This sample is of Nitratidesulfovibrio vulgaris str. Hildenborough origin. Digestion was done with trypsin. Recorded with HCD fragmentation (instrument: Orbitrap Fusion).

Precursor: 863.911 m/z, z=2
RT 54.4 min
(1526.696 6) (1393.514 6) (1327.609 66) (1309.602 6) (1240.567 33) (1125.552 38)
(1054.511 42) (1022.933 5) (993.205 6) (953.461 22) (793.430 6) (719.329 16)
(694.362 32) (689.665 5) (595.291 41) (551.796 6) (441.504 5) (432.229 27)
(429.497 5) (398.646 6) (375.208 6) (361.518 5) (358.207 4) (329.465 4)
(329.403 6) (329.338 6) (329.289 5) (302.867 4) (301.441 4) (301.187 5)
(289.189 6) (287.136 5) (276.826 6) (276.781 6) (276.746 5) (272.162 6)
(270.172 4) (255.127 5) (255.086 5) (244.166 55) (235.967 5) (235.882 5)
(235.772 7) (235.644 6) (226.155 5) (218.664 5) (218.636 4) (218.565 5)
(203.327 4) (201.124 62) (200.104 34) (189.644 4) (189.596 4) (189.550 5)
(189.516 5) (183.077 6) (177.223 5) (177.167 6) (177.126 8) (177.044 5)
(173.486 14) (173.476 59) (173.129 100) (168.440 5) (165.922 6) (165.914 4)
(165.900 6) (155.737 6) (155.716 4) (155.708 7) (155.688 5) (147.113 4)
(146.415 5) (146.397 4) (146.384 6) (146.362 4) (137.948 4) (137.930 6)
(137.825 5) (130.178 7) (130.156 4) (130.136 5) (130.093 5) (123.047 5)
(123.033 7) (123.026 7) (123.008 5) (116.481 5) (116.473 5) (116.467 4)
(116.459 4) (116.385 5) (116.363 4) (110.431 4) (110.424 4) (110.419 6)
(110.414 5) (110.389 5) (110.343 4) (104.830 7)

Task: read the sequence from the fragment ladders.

The 2+ precursor at m/z 863.911 corresponds to a neutral mass of 1725.807 Da.

Take water plus a proton (19.018) as the start and read the y series from the C-terminus:
y1 147.113: +128.095 = K
y2 244.166: +97.053 = P
y3 375.208: +131.042 = M
y4 432.229: +57.021 = G
y5 595.291: +163.062 = Y
y6 694.362: +99.071 = V
y7 793.430: +99.068 = V
y8 953.461: +160.031 = C(+57.02)
y9 1054.511: +101.050 = T
y10 1125.552: +71.041 = A
y11 1240.567: +115.015 = D
y12 1327.609: +87.042 = S
y14 1526.696: +199.087 = a gap consistent with A + Q
From: last y ion; to: whole peptide (MH+); difference: 200.12 = a gap consistent with L/I + S, or T + V

In the b series, reading runs from the N-terminus and begins at a proton (1.007):
b2 201.124: +200.117 = a gap consistent with L/I + S, or T + V
b3 272.162: +71.038 = A

Joining the ladders at b 272.162 and y 1327.609: 128.05 = Q

These singly charged ions give only part of the sequence: [200.117]AQSDATC[+57.0215]VVYGMPK.

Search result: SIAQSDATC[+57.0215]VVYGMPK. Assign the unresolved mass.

200.117: SI, 200.116 by calculation
Total: 1725.807 Da calculated, 1725.807 Da from the precursor.

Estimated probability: 99%
Peak annotations:
a2	173.13
y12	1327.61
b2	201.12
y2	244.17
y9	1054.51
y5	595.29
y10	1125.55
int AQ	200.10
y11	1240.57
y6	694.36
y4	432.23
y8	953.46
y13-H2O^2	719.33
y3	375.21
y7	793.43
y12-H2O	1309.60
y14	1526.70
b3	272.16
y2-H2O	226.16
int AQS	287.14
y1	147.11